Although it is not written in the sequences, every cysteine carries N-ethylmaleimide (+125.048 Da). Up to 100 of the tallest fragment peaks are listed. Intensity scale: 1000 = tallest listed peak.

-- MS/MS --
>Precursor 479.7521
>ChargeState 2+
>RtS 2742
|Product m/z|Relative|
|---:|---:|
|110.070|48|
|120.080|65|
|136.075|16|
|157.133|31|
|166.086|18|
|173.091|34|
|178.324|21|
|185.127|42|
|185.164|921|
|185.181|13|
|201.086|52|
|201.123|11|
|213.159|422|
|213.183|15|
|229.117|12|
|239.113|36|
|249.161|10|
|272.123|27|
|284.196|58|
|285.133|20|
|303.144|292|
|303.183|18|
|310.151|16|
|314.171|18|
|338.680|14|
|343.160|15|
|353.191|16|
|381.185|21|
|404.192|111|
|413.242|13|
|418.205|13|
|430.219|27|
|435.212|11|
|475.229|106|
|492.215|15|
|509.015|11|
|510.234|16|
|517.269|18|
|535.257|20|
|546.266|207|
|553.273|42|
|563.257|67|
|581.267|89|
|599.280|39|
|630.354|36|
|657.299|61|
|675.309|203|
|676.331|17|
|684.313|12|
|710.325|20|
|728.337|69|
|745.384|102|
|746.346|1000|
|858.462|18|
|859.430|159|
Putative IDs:
  VLAEAATHF, 99%
Matched intensity: 86%
Cleavages seen: 8 of 8
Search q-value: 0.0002
Measured neutral mass: 957.490 Da
Explained peaks:
| m/z | ion |
|---|---|
| 110.070 | imm. H |
| 120.080 | imm. F |
| 157.133 | internal-LA-28 |
| 166.086 | y1 |
| 173.091 | internal-AT |
| 185.127 | internal-LA |
| 185.164 | a2 |
| 201.086 | internal-AE |
| 213.159 | b2 |
| 239.113 | internal-TH |
| 272.123 | internal-AEA |
| 284.196 | b3 |
| 285.133 | y2-18 |
| 303.144 | y2 |
| 310.151 | internal-ATH |
| 314.171 | internal-LAE |
| 343.160 | internal-AEAA |
| 381.185 | internal-AATH |
| 404.192 | y3 |
| 413.242 | b4 |
| 430.219 | y8^2 |
| 475.229 | y4 |
| 546.266 | y5 |
| 657.299 | y6-18 |
| 675.309 | y6 |
| 728.337 | y7-18 |
| 746.346 | y7 |
| 859.430 | y8 |

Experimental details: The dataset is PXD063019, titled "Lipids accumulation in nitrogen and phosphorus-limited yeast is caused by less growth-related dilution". Species listed for the study: Yarrowia lipolytica and Rhodotorula toruloides. Sample details: strain: IFO0880; material: cells; method: label-free data-dependent acquisition, Orbitrap Fusion Lumos. Digestion enzyme: trypsin. Spectra were acquired by HCD fragmentation.